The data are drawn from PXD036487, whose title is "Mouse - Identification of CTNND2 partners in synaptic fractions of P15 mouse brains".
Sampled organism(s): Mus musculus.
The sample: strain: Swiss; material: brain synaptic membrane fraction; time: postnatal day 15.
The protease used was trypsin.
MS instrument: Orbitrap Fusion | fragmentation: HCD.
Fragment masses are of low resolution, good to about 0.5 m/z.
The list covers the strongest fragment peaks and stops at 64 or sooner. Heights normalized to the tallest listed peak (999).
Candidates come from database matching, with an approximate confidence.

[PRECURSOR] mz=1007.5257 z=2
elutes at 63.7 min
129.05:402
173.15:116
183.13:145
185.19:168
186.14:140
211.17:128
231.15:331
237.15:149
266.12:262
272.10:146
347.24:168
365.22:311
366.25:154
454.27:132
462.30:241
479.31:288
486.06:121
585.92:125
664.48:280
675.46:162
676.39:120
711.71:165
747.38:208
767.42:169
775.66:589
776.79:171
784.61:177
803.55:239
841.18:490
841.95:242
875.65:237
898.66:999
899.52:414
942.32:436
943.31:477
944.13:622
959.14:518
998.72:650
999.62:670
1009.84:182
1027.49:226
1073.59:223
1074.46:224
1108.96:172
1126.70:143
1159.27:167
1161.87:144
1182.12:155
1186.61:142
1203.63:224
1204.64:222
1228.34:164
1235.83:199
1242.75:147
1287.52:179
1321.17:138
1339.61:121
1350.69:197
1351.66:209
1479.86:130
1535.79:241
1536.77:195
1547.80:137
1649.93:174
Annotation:
y6: 664.48
y9 +SEF: 1027.49
y12 +QAL: 1339.61
y14 +PV: 1535.79
y15 +N: 1649.93
y17++ +HV: 943.31
b2 +KH: 266.12
b3 +V: 365.22
b4 +N: 479.31
b6 +PV: 675.46
b7 +Q: 803.55
b11: 1203.63
b12 +F: 1350.69
b14++ +KA: 775.66
b15++ +M: 841.18
b16++ +D: 898.66
b17++ +S: 942.32
b3-H2O: 347.24
b4-NH3: 462.30
b11-NH3: 1186.61
p-H2O++: 998.72
b12 M+1: 1351.66
y14 M+1: 1536.77
Proposed peptide: KHVNPVQALSEFKAMDSI, probability 99%
Calculated monoisotopic mass: 2013.0353 Da; Mass error: +0.7 ppm; Backbone bonds with an ion: 13 of 17; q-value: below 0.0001; Neutral mass: 2013.037 Da